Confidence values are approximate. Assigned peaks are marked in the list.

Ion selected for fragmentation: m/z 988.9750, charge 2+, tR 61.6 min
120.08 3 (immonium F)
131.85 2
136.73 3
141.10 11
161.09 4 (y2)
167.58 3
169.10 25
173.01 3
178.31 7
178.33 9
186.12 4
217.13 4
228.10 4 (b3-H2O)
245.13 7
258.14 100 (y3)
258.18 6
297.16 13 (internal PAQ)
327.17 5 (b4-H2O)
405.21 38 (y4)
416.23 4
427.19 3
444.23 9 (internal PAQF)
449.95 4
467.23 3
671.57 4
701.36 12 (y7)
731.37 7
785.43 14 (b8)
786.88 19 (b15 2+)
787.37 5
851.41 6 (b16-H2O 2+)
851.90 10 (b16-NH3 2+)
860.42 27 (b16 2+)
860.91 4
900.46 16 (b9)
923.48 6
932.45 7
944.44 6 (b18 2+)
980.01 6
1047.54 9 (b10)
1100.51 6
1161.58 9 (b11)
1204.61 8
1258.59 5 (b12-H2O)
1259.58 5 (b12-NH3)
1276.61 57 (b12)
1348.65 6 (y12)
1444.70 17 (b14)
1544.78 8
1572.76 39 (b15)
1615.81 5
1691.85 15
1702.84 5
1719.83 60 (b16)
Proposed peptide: ASSVQGVRDFNDPAQFPAA (confidence 99%)
Mods: none; Elemental formula: C86H129N25O29; Explained intensity: 72%; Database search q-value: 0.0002; Residues the ladder does not order: A1-V7, P13-A14

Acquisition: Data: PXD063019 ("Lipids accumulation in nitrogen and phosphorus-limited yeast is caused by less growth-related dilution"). Species listed for the study: Yarrowia lipolytica and Rhodotorula toruloides. The digesting enzyme was trypsin. Fragmentation mode: HCD.